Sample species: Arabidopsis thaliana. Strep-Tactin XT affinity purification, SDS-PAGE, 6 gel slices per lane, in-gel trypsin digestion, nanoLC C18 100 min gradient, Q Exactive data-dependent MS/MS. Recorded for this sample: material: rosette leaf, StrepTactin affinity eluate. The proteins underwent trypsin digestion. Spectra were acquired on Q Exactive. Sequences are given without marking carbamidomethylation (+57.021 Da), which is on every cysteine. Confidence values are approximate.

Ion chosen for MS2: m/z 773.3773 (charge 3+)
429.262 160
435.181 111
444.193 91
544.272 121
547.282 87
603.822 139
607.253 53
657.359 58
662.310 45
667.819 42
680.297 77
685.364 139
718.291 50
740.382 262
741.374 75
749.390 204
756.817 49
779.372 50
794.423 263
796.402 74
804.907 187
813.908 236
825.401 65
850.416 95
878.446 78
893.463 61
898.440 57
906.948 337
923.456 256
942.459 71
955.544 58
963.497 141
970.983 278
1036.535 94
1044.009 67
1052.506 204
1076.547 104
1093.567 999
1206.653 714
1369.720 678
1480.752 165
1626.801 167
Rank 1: DVYGAWEQYLGLEHIDNAPK
Est. probability: 0.99
Molecular formula: C106H152N26O33
Calculated monoisotopic mass: 2317.1015 Da
Mass error: +3.7 ppm
Share of listed intensity explained: 83%
Bond coverage: 14 of 19
Measured neutral mass: 2317.110 Da
Stretches of unproven order: D1-V2, D16-K20
Ions assigned:
y5	544.272
y6	657.359
y7	794.423
y8	923.456
y9	1036.535
y10	1093.567
y10(2+)	547.282
y11	1206.653
y11(2+)	603.822
y12	1369.720
y12(2+)	685.364
y13(2+)	749.390
y14	1626.801
y14(2+)	813.908
y15(2+)	906.948
y16(2+)	942.459
y17(2+)	970.983
y18(2+)	1052.506
b4	435.181
y10-NH3	1076.547
y13-NH3	1480.752
y13-H2O(2+)	740.382
y14-H2O(2+)	804.907
y15-NH3(2+)	898.440
y18-NH3(2+)	1044.009
int. WEQY	607.253